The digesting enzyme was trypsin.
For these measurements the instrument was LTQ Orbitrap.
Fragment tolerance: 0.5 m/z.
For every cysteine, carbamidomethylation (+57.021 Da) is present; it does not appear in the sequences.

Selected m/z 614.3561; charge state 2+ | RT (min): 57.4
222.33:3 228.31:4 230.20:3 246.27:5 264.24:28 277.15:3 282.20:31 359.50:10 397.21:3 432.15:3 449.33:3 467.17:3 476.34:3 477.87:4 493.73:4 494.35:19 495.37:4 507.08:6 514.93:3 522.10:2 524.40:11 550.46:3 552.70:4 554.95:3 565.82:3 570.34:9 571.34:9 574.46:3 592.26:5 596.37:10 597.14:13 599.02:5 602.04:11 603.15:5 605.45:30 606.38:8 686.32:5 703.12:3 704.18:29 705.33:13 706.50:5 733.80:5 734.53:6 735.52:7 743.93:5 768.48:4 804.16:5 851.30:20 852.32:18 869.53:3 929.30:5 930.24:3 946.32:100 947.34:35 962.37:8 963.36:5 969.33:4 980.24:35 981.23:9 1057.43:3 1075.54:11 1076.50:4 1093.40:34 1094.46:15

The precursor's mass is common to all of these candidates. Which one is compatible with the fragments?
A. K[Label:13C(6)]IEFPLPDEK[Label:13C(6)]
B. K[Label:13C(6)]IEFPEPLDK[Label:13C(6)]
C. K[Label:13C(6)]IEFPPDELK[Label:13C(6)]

A

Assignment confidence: confident
Annotation: 230.20 [b2-H2O], 282.20 [y2], 397.21 [y3], 494.35 [y4], 495.37 [y4 13C], 507.08 [b4-NH3], 524.40 [b4], 605.45 [parent-H2O++], 686.32 [y6-H2O], 704.18 [y6], 705.33 [y6 13C], 851.30 [y7], 929.30 [b8-NH3], 930.24 [b8-NH3 13C], 946.32 [b8], 947.34 [b8 13C], 962.37 [y8-H2O], 980.24 [y8], 981.23 [y8 13C], 1057.43 [b9-H2O], 1075.54 [b9], 1093.40 [y9], 1094.46 [y9 13C]